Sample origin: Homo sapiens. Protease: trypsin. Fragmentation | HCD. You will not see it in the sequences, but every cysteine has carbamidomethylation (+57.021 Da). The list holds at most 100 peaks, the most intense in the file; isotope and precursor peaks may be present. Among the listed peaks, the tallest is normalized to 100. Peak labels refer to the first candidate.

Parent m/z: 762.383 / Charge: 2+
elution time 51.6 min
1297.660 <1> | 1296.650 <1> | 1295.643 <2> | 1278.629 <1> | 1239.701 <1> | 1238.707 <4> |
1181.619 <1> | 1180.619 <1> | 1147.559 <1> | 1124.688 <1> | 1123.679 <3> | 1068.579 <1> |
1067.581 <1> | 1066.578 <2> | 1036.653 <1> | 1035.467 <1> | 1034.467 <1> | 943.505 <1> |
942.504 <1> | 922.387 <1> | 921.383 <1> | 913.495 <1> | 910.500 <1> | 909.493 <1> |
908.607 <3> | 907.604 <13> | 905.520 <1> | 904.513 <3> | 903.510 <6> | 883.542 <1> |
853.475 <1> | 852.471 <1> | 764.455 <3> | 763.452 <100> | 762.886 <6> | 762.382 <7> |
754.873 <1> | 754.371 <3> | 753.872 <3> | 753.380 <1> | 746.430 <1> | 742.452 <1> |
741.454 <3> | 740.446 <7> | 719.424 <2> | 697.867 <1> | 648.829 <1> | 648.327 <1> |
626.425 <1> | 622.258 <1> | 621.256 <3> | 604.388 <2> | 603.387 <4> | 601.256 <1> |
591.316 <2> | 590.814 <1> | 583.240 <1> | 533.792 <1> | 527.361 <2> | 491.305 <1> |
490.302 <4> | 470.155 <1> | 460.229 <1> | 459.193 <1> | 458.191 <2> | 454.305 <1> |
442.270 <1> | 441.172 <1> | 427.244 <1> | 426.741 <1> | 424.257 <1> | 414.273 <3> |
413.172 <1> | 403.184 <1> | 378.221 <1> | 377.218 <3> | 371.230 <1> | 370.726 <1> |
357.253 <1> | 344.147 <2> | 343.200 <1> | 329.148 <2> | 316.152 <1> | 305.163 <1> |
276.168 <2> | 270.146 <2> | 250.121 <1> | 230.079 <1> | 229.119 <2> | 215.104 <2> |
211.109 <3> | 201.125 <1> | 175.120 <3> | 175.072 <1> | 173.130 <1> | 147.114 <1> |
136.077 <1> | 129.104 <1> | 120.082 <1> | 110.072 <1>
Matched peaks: y6 (740.446), prec^2 (762.382), y7 (903.510), prec^2 13C (762.886), y5 (603.387), y4 (490.302), b2-H2O (211.109), b5 (621.256), y7 13C (904.513), y6 13C (741.454), y3 (377.218), y1 (175.120), prec-NH3^2 (753.872), prec-NH3^2 13C (754.371), y10 (1295.643), b4 (458.191), y8 (1066.578), b3 (344.147), b2 (229.119), y2 (276.168), int VDN (329.148), y9^2 13C (591.316), y5 13C (604.388), int VD (215.104), y8 13C (1067.581), prec-NH3^2 13C2 (754.873), y10 13C (1296.650), prec-H2O^2 (753.380), y10^2 13C (648.829), y9 (1180.619), y10^2 (648.327), imm. H (110.072), y9^2 (590.814), y7 13C2 (905.520), y4 13C (491.305), y9 13C (1181.619), b5 13C (622.258), y11^2 (697.867), b7 (921.383), imm. Y (136.077), int DN (230.079), y6^2 (370.726), a3 (316.152), b8 (1034.467), a2 (201.125), y6 13C2 (742.452), y10 13C2 (1297.660), y6^2 13C (371.230), b8 13C (1035.467), b7 13C (922.387), y8 13C2 (1068.579), b4 13C (459.193), y8^2 (533.792), b9 (1147.559), y3 13C (378.221), y10-NH3 (1278.629)
Match: (+42.01)-SVDNYYHLLTTR - 99%
PTMs: acetylation on the N-terminus
Matched intensity: 40%
Cleavages seen: 11 of 11
Protein match: Protocadherin gamma-A5 (PCDHGA5, Q9Y5G8)
Position in protein: 397-408
Species: Homo sapiens
Neutral mass: 1522.751 Da